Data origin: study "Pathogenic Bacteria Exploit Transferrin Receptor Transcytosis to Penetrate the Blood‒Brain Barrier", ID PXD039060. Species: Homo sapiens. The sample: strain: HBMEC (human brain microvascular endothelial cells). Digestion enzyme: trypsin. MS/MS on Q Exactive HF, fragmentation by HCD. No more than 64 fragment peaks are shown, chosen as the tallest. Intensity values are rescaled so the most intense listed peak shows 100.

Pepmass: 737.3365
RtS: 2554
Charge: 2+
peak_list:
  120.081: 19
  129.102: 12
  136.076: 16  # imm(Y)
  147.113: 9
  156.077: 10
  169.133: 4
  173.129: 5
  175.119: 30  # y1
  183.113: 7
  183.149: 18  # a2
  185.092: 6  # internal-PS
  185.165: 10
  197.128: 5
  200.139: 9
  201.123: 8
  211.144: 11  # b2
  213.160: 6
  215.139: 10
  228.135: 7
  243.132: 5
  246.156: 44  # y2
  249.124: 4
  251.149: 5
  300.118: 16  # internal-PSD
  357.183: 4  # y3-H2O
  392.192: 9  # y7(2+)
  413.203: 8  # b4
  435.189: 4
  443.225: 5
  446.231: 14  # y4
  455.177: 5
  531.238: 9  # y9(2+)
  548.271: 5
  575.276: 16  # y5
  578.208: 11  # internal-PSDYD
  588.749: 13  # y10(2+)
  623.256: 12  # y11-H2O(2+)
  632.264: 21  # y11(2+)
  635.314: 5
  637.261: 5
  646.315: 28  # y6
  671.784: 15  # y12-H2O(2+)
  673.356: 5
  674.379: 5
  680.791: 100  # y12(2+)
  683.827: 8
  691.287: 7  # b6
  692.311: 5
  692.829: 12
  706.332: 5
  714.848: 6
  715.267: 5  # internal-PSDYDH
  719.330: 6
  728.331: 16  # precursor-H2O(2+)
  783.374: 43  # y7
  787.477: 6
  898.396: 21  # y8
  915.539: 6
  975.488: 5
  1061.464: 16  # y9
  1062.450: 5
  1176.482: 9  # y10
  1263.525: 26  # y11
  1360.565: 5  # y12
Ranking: {"LPSDYDHAEAEAR": "almost certain"}
PTMs: none
Molecular formula: C62H92N18O24
Theoretical neutral mass: 1472.6532 Da
Mass error: +3.6 ppm
Bond coverage: 11 of 12
Source protein: Calumenin (CALU, O43852)
Location: 259-271
Taxon: Homo sapiens
Precursor neutral mass: 1472.658 Da
Specificity: one end was not made by the enzyme
Stretches of unproven order: A10-E11